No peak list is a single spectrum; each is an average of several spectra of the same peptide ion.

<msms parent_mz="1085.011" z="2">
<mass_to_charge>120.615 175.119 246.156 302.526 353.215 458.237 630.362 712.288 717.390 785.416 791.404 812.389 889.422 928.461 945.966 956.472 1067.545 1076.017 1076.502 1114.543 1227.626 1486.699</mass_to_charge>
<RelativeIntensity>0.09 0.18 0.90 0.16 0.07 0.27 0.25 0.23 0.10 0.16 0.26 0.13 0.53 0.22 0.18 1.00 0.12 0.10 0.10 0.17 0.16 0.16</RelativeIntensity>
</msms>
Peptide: YDLPGHSGDIWHGYLPDAR
Confidence in the match: 99%
Close rivals: -
Formula: C99H137N27O29; Matched intensity: 59%; Backbone bonds with an ion: 11 of 18; Species: Escherichia coli; Stretches of unproven order: Y1-D2, P4-G5, S7-D9, G13-L15, P16-D17
Peak labels:
m/z 175.119: y1 +R
m/z 246.156: y2 +A
m/z 458.237: y4 +PD
m/z 791.404: y7 +GYL
m/z 928.461: y8 +H
m/z 1114.543: y9 +W
m/z 1227.626: y10 +I
m/z 1486.699: y13 +SGD
m/z 812.389: y14 2+ +H
m/z 889.422: y16 2+ +PG
m/z 945.966: y17 2+ +L
m/z 1076.502: precursor-NH3 2+

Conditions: Organism of origin: Escherichia coli. Fragmentation mode: HCD.